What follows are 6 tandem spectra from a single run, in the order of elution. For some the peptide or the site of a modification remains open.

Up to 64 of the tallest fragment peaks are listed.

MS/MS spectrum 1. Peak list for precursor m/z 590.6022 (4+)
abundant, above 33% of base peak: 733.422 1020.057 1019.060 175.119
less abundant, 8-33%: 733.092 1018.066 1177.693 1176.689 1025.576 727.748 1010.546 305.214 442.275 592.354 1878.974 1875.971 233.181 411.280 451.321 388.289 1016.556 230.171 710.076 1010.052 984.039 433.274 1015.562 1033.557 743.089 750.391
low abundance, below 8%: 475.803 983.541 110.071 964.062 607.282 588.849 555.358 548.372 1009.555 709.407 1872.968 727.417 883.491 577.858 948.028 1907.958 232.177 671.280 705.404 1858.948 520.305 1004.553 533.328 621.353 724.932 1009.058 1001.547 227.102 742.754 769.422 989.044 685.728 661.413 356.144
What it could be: {"[TMTpro]-QSTEK[TMTpro]PEETLK[TMTpro]R via the M+1 peak": 0.90}
Calculated monoisotopic mass: 2357.3736 Da
Intensity explained: 18%
Backbone bonds with an ion: 8 of 11
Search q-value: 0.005
Ions assigned:
175.119 → y1
1177.693 → y7 13C
1176.689 → y7
305.214 → cleaved tag
411.280 → y4^2+
433.274 → b1
750.391 → b4
475.803 → y5^2+
588.849 → y7^2+
520.305 → b2
621.353 → b3
769.422 → b8^2+

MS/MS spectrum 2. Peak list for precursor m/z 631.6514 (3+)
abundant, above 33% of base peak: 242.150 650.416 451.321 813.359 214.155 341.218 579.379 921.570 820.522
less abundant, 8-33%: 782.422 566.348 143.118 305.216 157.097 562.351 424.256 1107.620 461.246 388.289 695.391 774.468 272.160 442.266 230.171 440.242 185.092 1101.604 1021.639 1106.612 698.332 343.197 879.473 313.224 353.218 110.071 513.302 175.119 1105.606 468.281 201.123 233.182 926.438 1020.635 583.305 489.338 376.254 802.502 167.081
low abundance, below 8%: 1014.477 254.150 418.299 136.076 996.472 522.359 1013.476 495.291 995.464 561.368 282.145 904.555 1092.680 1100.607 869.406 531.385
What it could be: {"[TMTpro]-YDDDISPSEDK[TMTpro] via the M+1 peak": 0.99}
Calculated monoisotopic mass: 1890.9344 Da
Intensity explained: 29%
Backbone bonds with an ion: 10 of 10
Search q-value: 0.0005
Ions assigned:
451.321 → y1
813.359 → b4
782.422 → y4
566.348 → y2
305.216 → cleaved tag
695.391 → y3
440.242 → y5^2+
698.332 → b3
879.473 → y5
468.281 → b1
926.438 → b5
583.305 → b2
1014.477 → b6 13C
136.076 → immonium Y
996.472 → b6-H2O 13C
1013.476 → b6
995.464 → b6-H2O

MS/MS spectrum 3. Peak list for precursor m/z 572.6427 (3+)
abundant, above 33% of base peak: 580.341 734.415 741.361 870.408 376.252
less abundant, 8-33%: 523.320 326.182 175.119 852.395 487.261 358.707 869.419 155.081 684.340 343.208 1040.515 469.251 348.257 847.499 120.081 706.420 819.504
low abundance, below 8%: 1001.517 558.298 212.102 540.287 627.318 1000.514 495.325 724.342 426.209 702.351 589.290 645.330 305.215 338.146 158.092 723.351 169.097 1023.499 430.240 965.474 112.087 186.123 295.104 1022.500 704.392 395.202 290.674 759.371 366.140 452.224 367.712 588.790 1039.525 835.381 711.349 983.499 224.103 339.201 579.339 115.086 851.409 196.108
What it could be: unknown

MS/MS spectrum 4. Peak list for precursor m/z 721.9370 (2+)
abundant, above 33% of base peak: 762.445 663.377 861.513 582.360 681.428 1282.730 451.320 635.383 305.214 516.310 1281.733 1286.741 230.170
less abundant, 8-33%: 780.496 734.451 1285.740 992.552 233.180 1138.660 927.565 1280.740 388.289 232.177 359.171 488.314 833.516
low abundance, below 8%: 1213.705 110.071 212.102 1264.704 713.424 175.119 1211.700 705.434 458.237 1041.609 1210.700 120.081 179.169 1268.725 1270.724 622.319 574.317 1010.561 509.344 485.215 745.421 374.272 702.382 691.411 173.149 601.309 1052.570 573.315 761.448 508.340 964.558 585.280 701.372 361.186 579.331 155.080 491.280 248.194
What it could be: {"[TMTpro]-PNFVVMK[TMTpro]": 0.99}
Calculated monoisotopic mass: 1441.8612 Da
Precursor error: -1.2 ppm
Intensity explained: 65%
Backbone bonds with an ion: 6 of 6
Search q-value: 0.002
Ions assigned:
762.445 → b4
663.377 → b3
861.513 → b5
582.360 → y2
681.428 → y3
451.320 → y1
635.383 → a3
305.214 → cleaved tag
516.310 → b2
780.496 → y4
734.451 → a4
992.552 → b6
927.565 → y5
488.314 → a2
833.516 → a5
713.424 → precursor-NH3^2+
1041.609 → y6
120.081 → immonium F
745.421 → b4-NH3
374.272 → a1
964.558 → a6
361.186 → internal NFV

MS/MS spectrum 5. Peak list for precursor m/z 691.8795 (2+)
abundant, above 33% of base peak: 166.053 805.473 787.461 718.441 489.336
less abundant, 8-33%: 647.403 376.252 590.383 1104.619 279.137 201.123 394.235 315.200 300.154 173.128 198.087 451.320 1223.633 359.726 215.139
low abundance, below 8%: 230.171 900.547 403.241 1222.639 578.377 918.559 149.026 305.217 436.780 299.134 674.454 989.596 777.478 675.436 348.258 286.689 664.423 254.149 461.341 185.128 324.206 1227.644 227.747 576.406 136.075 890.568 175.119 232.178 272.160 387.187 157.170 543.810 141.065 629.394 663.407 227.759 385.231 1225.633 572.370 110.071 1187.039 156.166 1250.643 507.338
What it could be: {"[TMTpro]-AITGASLADIM[Oxidation]": 0.99}
Calculated monoisotopic mass: 1381.7448 Da
Precursor error: -0.2 ppm
Intensity explained: 74%
Backbone bonds with an ion: 10 of 10
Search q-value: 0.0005
Specificity: one end was not made by the enzyme
Ions assigned:
166.053 → y1
805.473 → b6
787.461 → b6-H2O
718.441 → b5
489.336 → b2
647.403 → b4
376.252 → b1
590.383 → b3
1104.619 → b9
279.137 → y2
201.123 → internal SL
300.154 → internal LAD
173.128 → internal SL-CO
215.139 → y2-CH4SO
900.547 → b7-H2O
918.559 → b7
305.217 → cleaved tag
989.596 → b8
777.478 → a6
348.258 → a1
254.149 → internal ITG-H2O
461.341 → a2
185.128 → internal LA
272.160 → internal ITG
387.187 → internal SLAD
629.394 → b4-H2O
572.370 → b3-H2O

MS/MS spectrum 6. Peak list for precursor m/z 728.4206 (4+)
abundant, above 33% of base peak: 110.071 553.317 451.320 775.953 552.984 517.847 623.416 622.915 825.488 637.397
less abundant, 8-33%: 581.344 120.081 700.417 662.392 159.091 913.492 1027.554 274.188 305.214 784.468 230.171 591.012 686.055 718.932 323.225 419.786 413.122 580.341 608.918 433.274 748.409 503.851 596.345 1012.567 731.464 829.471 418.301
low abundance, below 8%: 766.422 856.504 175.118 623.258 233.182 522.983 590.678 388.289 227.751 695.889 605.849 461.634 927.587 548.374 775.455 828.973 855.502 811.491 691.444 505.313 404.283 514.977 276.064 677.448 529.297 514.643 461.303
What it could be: {"[TMTpro]-TK[TMTpro]PVPLHC[Carbamidomethyl]DIIGDAFWK[TMTpro] via the M+1 peak": 0.99}
Calculated monoisotopic mass: 2908.6455 Da
Intensity explained: 61%
Backbone bonds with an ion: 12 of 16
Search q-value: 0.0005
Ions assigned:
110.071 → immonium H
553.317 → b9^3+ 13C
451.320 → y1
552.984 → b9^3+
517.847 → b4^2+
623.416 → b6^2+ 13C
622.915 → b6^2+
637.397 → y2
120.081 → immonium F
159.091 → immonium W
1027.554 → y6
305.214 → cleaved tag
784.468 → y3
591.012 → b10^3+ 13C
419.786 → b2^2+
413.122 → internal HC[Carbamidomethyl]D
829.471 → b9^2+ 13C
856.504 → y4 13C
623.258 → internal PLHC[Carbamidomethyl]D
590.678 → b10^3+
461.634 → b7^3+ 13C
828.973 → b9^2+
855.502 → y4
691.444 → b7^2+
514.977 → b8^3+ 13C
276.064 → internal C[Carbamidomethyl]D
514.643 → b8^3+
461.303 → b7^3+

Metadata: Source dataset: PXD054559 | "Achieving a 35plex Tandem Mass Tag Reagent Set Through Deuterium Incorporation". The sample originates from Homo sapiens. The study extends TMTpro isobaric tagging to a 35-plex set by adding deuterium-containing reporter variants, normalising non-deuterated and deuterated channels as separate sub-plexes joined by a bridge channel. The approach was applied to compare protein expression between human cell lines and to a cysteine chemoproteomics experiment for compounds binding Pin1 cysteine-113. Proteins were cut into peptides with trypsin. Ion dissociation was performed by HCD.